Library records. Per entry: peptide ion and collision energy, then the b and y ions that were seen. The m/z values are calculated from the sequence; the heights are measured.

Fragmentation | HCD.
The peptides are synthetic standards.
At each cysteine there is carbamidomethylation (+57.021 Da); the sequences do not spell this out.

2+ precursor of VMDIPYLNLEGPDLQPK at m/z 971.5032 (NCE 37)
-----
147.113 (6) (y1)
231.116 (33) (b2)
244.166 (34) (y2)
346.143 (100) (b3)
372.224 (4) (y3)
459.227 (1) (b4)
485.308 (10) (y4)
600.335 (1) (y5)
697.388 (9) (y6)
719.343 (3) (b6)
742.393 (1) (y13 2+)
754.409 (22) (y7)
883.452 (9) (y8)
946.470 (1) (b8)
996.536 (6) (y9)
1110.579 (7) (y10)
1223.663 (5) (y11)
1386.726 (2) (y12)
1483.779 (7) (y13)
-----

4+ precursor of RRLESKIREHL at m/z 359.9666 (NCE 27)
-----
132.102 (13) (y1)
157.108 (1) (b2 2+)
213.650 (1) (b3 2+)
269.161 (1) (y2)
278.172 (3) (b4 2+)
294.843 (1) (y7 3+)
321.688 (1) (b5 2+)
347.221 (2) (b8 3+)
375.552 (1) (y9 3+)
385.735 (3) (b6 2+)
390.235 (13) (b9 3+)
398.245 (1) (y6 2+)
427.586 (2) (y10 3+)
435.921 (100) (b10 3+)
441.761 (1) (y7 2+)
506.283 (1) (y8 2+)
520.328 (1) (b8 2+)
554.305 (2) (y4)
555.336 (1) (b4)
562.825 (1) (y9 2+)
584.849 (5) (b9 2+)
667.389 (1) (y5)
-----

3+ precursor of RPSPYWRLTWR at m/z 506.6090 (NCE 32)
-----
175.119 (37) (y1)
254.161 (6) (b2)
341.193 (6) (b3)
361.198 (7) (y2)
462.246 (14) (y3)
472.248 (10) (b7 2+)
575.330 (26) (y4)
579.314 (15) (b9 2+)
589.317 (14) (y8 2+)
601.309 (29) (b5)
632.833 (8) (y9 2+)
672.354 (19) (b10 2+)
681.359 (100) (y10 2+)
787.389 (5) (b6)
-----

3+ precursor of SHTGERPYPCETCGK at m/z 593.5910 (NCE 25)
-----
147.113 (2) (y1)
204.134 (3) (y2)
225.098 (42) (b2)
326.146 (6) (b3)
334.659 (2) (b6 2+)
364.165 (2) (y3)
383.167 (1) (b4)
426.173 (4) (y7 2+)
464.717 (2) (b8 2+)
465.213 (2) (y4)
512.210 (1) (b5)
513.244 (1) (b9 2+)
556.231 (10) (y9 2+)
593.259 (81) (b10 2+)
594.255 (100) (y5)
634.282 (2) (y10 2+)
657.780 (2) (b11 2+)
668.311 (1) (b6)
698.803 (2) (y11 2+)
708.304 (1) (b12 2+)
727.314 (31) (y12 2+)
754.286 (1) (y6)
777.837 (100) (y13 2+)
788.319 (1) (b13 2+)
816.830 (3) (b14 2+)
851.339 (3) (y7)
928.427 (1) (b8)
1111.455 (1) (y9)
-----

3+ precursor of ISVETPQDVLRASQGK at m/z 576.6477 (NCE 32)
-----
147.113 (2) (y1)
201.123 (23) (b2)
204.134 (6) (y2)
300.192 (1) (b3)
332.193 (2) (y3)
419.225 (2) (y4)
429.234 (1) (b4)
429.761 (2) (y8 2+)
487.275 (1) (y9 2+)
490.262 (2) (y5)
530.282 (1) (b5)
551.304 (5) (y10 2+)
599.831 (100) (y11 2+)
646.363 (4) (y6)
650.354 (51) (y12 2+)
655.359 (1) (b12 2+)
714.876 (34) (y13 2+)
755.393 (5) (b7)
759.447 (5) (y7)
764.410 (28) (y14 2+)
807.926 (42) (y15 2+)
858.516 (6) (y8)
973.543 (7) (y9)
1101.601 (3) (y10)
1198.654 (15) (y11)
1299.702 (2) (y12)
1428.744 (1) (y13)
-----

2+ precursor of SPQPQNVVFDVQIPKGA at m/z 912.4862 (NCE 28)
-----
185.092 (4) (b2)
275.171 (5) (y3)
313.151 (8) (b3)
372.224 (100) (y4)
410.203 (2) (b4)
485.308 (10) (y5)
613.367 (5) (y6)
652.305 (3) (b6)
707.888 (1) (y13 2+)
712.435 (8) (y7)
751.373 (10) (b7)
756.414 (30) (y14 2+)
820.444 (6) (y15 2+)
827.462 (6) (y8)
850.442 (9) (b8)
867.962 (2) (b16 2+)
868.970 (4) (y16 2+)
974.531 (12) (y9)
997.510 (3) (b9)
1073.599 (18) (y10)
1112.537 (6) (b10)
1172.667 (4) (y11)
1211.605 (5) (b11)
1286.710 (5) (y12)
1339.664 (8) (b12)
1414.769 (1) (y13)
1452.748 (14) (b13)
1511.822 (25) (y14)
1639.880 (1) (y15)
-----

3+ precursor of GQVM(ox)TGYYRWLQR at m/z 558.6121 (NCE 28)
-----
175.119 (5) (y1)
186.087 (45) (b2)
285.156 (7) (b3)
303.178 (1) (y2)
432.191 (1) (b4)
461.256 (4) (y6 2+)
542.788 (5) (y7 2+)
571.299 (21) (y8 2+)
602.341 (2) (y4)
621.823 (47) (y9 2+)
686.329 (5) (b11 2+)
695.340 (76) (y10 2+)
744.874 (100) (y11 2+)
808.904 (1) (y12 2+)
-----

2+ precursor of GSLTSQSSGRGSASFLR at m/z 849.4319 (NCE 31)
-----
175.119 (100) (y1)
258.145 (9) (b3)
288.203 (10) (y2)
359.193 (18) (b4)
435.271 (11) (y3)
519.278 (5) (y10 2+)
522.303 (9) (y4)
562.794 (8) (y11 2+)
593.341 (12) (y5)
626.823 (10) (y12 2+)
670.339 (11) (y13 2+)
680.373 (8) (y6)
720.863 (10) (y14 2+)
737.394 (43) (y7)
762.376 (5) (b16 2+)
777.405 (11) (y15 2+)
961.470 (18) (b10)
1018.491 (6) (b11)
1124.581 (6) (y11)
1176.560 (7) (b13)
1263.592 (14) (b14)
1339.671 (5) (y13)
1410.661 (12) (b15)
1523.745 (37) (b16)
-----